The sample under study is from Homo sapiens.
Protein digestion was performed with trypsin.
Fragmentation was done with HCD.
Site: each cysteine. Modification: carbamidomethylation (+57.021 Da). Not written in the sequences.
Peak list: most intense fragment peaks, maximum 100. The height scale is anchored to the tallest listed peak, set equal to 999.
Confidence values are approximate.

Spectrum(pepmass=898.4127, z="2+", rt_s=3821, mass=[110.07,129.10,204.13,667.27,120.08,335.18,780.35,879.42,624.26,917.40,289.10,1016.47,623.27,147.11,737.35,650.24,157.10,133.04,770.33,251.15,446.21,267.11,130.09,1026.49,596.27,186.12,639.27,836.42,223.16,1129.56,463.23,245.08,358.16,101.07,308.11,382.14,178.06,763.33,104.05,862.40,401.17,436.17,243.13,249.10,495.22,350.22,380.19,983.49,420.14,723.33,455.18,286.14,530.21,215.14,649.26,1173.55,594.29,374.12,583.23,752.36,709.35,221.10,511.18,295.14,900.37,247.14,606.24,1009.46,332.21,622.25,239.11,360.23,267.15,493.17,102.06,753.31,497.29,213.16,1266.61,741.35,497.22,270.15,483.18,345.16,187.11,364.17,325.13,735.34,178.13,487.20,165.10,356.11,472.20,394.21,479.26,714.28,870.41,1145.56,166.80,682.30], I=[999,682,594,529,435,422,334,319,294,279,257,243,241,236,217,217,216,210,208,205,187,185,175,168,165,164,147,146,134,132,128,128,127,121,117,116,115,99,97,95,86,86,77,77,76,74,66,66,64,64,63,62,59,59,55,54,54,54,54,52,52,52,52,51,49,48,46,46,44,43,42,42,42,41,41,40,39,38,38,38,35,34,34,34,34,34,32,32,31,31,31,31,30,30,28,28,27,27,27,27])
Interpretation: (+43.01)-LEDEHLVFFCQMGK, almost certain, 99%
Intensity explained: 80%; Protein match: Thiosulfate:glutathione sulfurtransferase (TSTD1, Q8NFU3); Protein positions: 70-83; Protein's organism: Homo sapiens
Interpreted peaks: 101.07 -> immonium Q; 102.06 -> immonium E; 104.05 -> immonium M; 110.07 -> immonium H; 120.08 -> immonium F; 129.10 -> a1; 130.09 -> y1-NH3; 133.04 -> immonium C(cam); 147.11 -> y1; 157.10 -> b1; 186.12 -> y2-H2O; 187.11 -> y2-NH3; 204.13 -> y2; 213.16 -> int(LV); 223.16 -> int(HL-CO); 239.11 -> int(EH-CO); 245.08 -> int(ED); 247.14 -> int(VF); 249.10 -> int(EH-H2O); 251.15 -> int(HL); 267.11 -> int(EH); 267.15 -> int(FF-CO); 286.14 -> b2; 289.10 -> int(CQ); 295.14 -> int(FF); 308.11 -> int(FC); 335.18 -> y3; 350.22 -> int(HLV); 356.11 -> int(EDE-H2O); 360.23 -> int(LVF); 374.12 -> int(EDE); 380.19 -> int(EHL); 382.14 -> int(DEH); 394.21 -> int(VFF); 401.17 -> b3; 420.14 -> int(CQM); 436.17 -> int(FCQ); 446.21 -> y4-NH3; 455.18 -> int(FFC); 463.23 -> y4; 479.26 -> int(EHLV); 495.22 -> int(DEHL); 497.29 -> int(HLVF); 511.18 -> int(EDEH); 530.21 -> b4; 583.23 -> int(FFCQ); 606.24 -> y5-NH3; 623.27 -> y5; 639.27 -> a5; 649.26 -> b5-H2O; 667.27 -> b5; 752.36 -> a6; 753.31 -> y6-NH3; 770.33 -> y6; 780.35 -> b6; 879.42 -> b7; 900.37 -> y7-NH3; 917.40 -> y7; 1016.47 -> y8; 1026.49 -> b8; 1129.56 -> y9; 1145.56 -> a9; 1173.55 -> b9; 1266.61 -> y10